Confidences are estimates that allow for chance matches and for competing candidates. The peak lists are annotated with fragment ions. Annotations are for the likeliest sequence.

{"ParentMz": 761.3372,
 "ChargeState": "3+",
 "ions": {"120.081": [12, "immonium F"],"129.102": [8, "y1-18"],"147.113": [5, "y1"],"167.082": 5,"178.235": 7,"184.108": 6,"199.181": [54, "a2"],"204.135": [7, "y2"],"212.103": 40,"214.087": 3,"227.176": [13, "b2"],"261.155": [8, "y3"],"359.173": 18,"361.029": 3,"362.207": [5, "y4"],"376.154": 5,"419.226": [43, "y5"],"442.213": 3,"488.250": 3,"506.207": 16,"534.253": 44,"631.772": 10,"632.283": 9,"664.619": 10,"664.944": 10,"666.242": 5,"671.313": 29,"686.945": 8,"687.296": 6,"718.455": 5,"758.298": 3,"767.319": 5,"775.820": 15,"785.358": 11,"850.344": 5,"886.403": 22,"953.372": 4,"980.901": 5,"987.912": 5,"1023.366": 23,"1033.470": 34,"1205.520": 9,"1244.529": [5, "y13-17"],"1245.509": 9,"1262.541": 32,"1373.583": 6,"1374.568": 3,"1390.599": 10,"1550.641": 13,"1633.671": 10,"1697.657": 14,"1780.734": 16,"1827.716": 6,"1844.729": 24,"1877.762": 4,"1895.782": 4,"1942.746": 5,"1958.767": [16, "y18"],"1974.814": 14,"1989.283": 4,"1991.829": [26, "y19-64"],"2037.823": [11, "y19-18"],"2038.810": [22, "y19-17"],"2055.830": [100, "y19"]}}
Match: IIPDFM(ox)C(cam)QGGDFTNHNGTGGK
ID confidence: fairly high, 90%
Modifications: oxidation on M6 and carbamidomethylation on C7
Mass error: +0.2 ppm
Order taken from the database: D4-N16

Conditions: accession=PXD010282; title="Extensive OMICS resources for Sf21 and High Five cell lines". Species in the dataset: Spodoptera frugiperda and Trichoplusia ni. Sample details: strain: High Five; material: cells; extract: tryptic peptides, high pH reversed-phase prefractionated; method: MaxQuant Andromeda peak list, HCD FTMS. Digestion protease: trypsin. Processing: isotope clusters collapsed and converted to charge 1; other peaks left as measured.